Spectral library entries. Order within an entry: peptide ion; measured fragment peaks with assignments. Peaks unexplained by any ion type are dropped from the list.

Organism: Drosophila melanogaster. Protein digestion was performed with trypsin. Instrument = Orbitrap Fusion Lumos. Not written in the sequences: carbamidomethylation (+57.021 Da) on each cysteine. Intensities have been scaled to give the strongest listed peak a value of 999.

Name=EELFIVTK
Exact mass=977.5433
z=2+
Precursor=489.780
mz	Relative intensity	Annotation
607.383	999	y5
120.080	928	immonium F
460.313	921	y4
248.159	724	y2
347.231	724	y3
720.459	610	y6
147.112	410	y1
231.098	330	a2
354.165	327	b3-H2O
241.080	286	b2-H2O
501.233	278	b4-H2O
130.086	214	y1-NH3
129.102	172	y1-H2O
Confidence: very strong, 99%

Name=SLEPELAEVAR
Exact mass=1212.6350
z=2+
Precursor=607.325
mz	Relative intensity	Annotation
884.480	999	y8
787.431	531	y7
442.745	382	y8++
173.128	227	a2
201.123	191	b2
1013.512	161	y9
545.302	122	y5
658.383	116	y6
175.120	59	y1
Confidence: very strong, 99%